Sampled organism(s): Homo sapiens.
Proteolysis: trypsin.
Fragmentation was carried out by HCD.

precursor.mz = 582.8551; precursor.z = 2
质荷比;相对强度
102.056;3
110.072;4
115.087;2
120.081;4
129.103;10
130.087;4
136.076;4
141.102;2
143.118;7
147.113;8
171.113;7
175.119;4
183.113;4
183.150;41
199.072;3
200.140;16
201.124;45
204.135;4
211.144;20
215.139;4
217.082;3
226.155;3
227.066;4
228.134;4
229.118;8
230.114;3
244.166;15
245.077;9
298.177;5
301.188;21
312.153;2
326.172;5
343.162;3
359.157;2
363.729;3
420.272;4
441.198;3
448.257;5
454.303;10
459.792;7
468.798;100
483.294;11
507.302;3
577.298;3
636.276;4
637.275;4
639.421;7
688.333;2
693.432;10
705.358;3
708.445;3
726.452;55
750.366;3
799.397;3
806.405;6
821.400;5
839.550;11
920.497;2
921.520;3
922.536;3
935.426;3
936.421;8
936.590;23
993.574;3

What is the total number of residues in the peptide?
Residues: 11.

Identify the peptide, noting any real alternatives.
DIPISGKPLPK (prob. 0.99)

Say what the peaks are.
  129.103 y1-H2O
  130.087 y1-NH3
  147.113 y1
  183.150 internal IP-CO
  201.124 a2
  211.144 internal IP
  226.155 y2-H2O
  229.118 b2
  244.166 y2
  298.177 a3
  326.172 b3
  363.729 y7^2+
  420.272 y8^2+
  454.303 y4
  459.792 y9-H2O^2+
  468.798 y9^2+
  483.294 internal PISGK
  639.421 y6
  708.445 y7-H2O
  726.452 y7
  936.590 y9

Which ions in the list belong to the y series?
y1, y2, y4, y6, y7, y8 and y9.

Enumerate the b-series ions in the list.
b2 and b3.

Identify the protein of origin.
Titin (TTN, Q8WZ42), residues 27424 to 27434.

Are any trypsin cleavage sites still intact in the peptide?
Zero.